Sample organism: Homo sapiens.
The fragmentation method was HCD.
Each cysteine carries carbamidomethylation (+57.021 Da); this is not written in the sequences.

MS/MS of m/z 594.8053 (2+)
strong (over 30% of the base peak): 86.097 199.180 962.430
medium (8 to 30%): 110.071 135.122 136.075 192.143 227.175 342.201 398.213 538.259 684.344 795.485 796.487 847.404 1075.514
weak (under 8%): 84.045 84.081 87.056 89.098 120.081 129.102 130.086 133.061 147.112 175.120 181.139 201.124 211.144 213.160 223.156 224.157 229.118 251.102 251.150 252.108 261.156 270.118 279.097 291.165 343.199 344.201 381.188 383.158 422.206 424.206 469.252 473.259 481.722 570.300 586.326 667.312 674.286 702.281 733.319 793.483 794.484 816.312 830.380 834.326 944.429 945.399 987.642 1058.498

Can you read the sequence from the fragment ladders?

The neutral mass calculated from the precursor m/z 594.8053 and charge 2+ is 1187.596 Da.

The y series is read from the C-terminus and starts from water plus a proton (19.018):
y1 147.112: +128.094 = K
y2 261.156: +114.044 = N
y3 398.213: +137.057 = H
y4 469.252: +71.039 = A
y5 570.300: +101.048 = T
y6 684.344: +114.044 = N
y7 847.404: +163.060 = Y
y8 962.430: +115.026 = D
y9 1075.514: +113.084 = L/I
Gap between the last y ion and the whole peptide (MH+): 113.09 = L/I

Here is the b series, read from the N-terminus and starting from a proton (1.007):
b2 227.175: +226.168 = a mass that would fit L/I + L/I
b3 342.201: +115.026 = D

This spectrum was matched to ILDYNTAHNK, which has a computed mass of 1187.593 Da. Note that the steps do not separate L from I.

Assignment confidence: firm, 99%
Annotation:
  147.112 y1 +K
  261.156 y2 +N
  398.213 y3 +H
  469.252 y4 +A
  570.300 y5 +T
  684.344 y6 +N
  847.404 y7 +Y
  424.206 y7^2+
  962.430 y8 +D
  481.722 y8^2+
  1075.514 y9 +L
  538.259 y9^2+
  227.175 b2 +IL
  342.201 b3 +D
  129.102 y1-H2O
  130.086 y1-NH3
  381.188 y3-NH3
  667.312 y6-NH3
  830.380 y7-NH3
  944.429 y8-H2O
  945.399 y8-NH3
  1058.498 y9-NH3
  199.180 a2
  201.124 int LD-CO
  229.118 int LD
  251.102 int DY-CO
  252.108 int HN
  279.097 int DY
  84.081 K-NH3 immonium
  86.097 L/I immonium
  87.056 N immonium
  110.071 H immonium
  136.075 Y immonium